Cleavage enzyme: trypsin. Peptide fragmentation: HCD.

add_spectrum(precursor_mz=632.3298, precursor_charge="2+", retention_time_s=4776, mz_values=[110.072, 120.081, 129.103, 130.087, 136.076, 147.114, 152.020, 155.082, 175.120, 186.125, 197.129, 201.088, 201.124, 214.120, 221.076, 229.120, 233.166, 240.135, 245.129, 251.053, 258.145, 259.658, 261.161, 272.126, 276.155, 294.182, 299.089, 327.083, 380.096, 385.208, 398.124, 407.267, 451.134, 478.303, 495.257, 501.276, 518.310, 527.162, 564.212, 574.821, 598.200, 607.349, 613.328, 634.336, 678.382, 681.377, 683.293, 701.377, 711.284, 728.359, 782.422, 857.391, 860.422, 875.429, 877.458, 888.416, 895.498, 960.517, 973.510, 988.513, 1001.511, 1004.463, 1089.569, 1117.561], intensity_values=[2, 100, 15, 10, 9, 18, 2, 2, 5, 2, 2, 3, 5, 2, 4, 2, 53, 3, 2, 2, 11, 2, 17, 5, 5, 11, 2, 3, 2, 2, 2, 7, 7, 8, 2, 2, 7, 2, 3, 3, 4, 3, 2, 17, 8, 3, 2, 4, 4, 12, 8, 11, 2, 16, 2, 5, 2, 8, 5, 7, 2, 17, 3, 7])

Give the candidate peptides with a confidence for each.
DLLRDDFIEK - 99%

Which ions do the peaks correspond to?
- imm F, 120.081
- y1-H2O, 129.103
- y1-NH3, 130.087
- y1, 147.114
- a2, 201.124
- b2, 229.120
- y2-H2O, 258.145
- y2, 276.155
- y9++, 574.821
- b5, 613.328
- b6, 728.359
- b7, 875.429
- a8, 960.517
- b8, 988.513
- a9, 1089.569
- b9, 1117.561

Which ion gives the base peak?
Peak m/z 120.081 -> imm F: the immonium ion of phenylalanine.